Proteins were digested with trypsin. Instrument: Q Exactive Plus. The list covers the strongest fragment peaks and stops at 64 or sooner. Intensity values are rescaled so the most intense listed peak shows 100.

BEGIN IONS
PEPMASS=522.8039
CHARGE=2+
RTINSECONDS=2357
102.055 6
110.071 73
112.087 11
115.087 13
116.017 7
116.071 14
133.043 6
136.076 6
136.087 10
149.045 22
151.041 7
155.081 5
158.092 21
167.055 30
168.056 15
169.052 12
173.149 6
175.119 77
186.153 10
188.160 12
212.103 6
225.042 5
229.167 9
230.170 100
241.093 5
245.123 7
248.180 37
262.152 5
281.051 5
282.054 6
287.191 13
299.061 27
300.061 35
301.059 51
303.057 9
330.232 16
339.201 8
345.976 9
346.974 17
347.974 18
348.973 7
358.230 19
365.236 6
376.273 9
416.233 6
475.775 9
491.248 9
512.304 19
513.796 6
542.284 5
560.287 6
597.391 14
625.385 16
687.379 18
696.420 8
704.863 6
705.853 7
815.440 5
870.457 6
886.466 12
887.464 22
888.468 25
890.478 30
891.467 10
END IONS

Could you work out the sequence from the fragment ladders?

With m/z 522.8039 and charge 2+, the precursor has a neutral mass of 1043.593 Da.

Series: y; read from: C-terminus; start: water plus a proton (19.018):
y1 175.119: +156.101 = R
y2 262.152: +87.033 = S
y(n) 687.379: +425.227 = a gap, not read here
Intact peptide (MH+) less the final y ion: 357.22 = possibly Q, or A + G, after taking off the terminal +229.16

Reading from the N-terminal end, the b series starts at a proton (1.007):
b1 287.191: +286.184 = G with the terminal +229.16
b2 358.230: +71.039 = A
b4 512.304: +154.074 = possibly G + P
b5 625.385: +113.081 = L/I
b6 696.420: +71.035 = A
Between the last b ion and the whole peptide (MH+ - H2O): 330.17 = a gap, not read here

b 696.420 plus y 262.152 differs from the neutral mass plus two protons by 87.04 = S

The steps fix [+229.1629]-GA<gap 154.074>LASSR, where a mass stands for residues that they leave open. Mass does not tell L from I, so L stands for either.

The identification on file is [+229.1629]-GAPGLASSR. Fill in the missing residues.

154.074: PG, 154.074 by calculation
Total: 1043.593 Da calculated, 1043.593 Da from the precursor.

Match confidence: almost certain
Ions assigned: 112.087 -> immonium R-NH3, 158.092 -> y1-NH3, 175.119 -> y1, 230.170 -> intact tag, 245.123 -> y2-NH3, 262.152 -> y2, 287.191 -> b1, 330.232 -> a2, 339.201 -> int. APGL, 358.230 -> b2, 512.304 -> b4, 513.796 -> p-H2O++, 597.391 -> a5, 625.385 -> b5, 687.379 -> y7, 696.420 -> b6